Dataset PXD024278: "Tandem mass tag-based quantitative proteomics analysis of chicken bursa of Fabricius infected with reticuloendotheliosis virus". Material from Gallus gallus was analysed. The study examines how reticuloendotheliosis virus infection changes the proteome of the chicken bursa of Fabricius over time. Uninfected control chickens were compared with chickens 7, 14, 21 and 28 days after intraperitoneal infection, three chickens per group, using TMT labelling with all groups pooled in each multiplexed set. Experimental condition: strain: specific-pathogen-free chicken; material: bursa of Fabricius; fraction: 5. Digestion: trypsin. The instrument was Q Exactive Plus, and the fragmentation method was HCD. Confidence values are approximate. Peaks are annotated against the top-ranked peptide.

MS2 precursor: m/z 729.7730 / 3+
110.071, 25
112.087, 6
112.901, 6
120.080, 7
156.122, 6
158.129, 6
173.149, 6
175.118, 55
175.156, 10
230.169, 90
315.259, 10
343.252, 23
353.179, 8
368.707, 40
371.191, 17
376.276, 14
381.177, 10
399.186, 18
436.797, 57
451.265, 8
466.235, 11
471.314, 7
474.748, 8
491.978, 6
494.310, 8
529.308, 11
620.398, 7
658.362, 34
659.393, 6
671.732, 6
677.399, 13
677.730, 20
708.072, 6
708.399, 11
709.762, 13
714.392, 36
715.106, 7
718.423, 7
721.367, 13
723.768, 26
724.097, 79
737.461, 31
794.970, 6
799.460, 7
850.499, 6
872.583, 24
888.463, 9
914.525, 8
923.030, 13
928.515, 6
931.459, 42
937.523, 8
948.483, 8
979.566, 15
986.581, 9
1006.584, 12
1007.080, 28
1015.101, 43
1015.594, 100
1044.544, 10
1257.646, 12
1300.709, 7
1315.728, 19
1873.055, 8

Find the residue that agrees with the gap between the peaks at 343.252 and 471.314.
A residue mass of 128.059, that of glutamine (Q), matches the observed gap of 128.062.

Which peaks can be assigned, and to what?
175.118 y1, 872.583 y5, 436.797 y5++, 494.310 y6++, 737.461 y8++, 794.970 y9++, 923.030 y11++, 343.252 b1, 471.314 b2, 714.392 b4, 1315.728 b7, 658.362 b7++, 850.499 y10-NH3++, 914.525 y11-NH3++, 315.259 a1, 723.768 precursor-H2O+++, 724.097 precursor-NH3+++, 112.087 imm R-NH3, 230.169 intact tag

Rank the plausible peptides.
[TMT6plex]-LQQDK[TMT6plex]EDLINK[TMT6plex]R
Probability correct: 99%
Also possible: none in contention

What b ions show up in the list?
b1, b2, b4 and b7.

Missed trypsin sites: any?
n = 2; after K5 and K11.

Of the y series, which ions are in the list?
y1, y5, y6, y8, y9 and y11.

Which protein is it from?
RAD50 double strand break repair protein (RAD50, A0A8V0YV55), residues 923 to 934.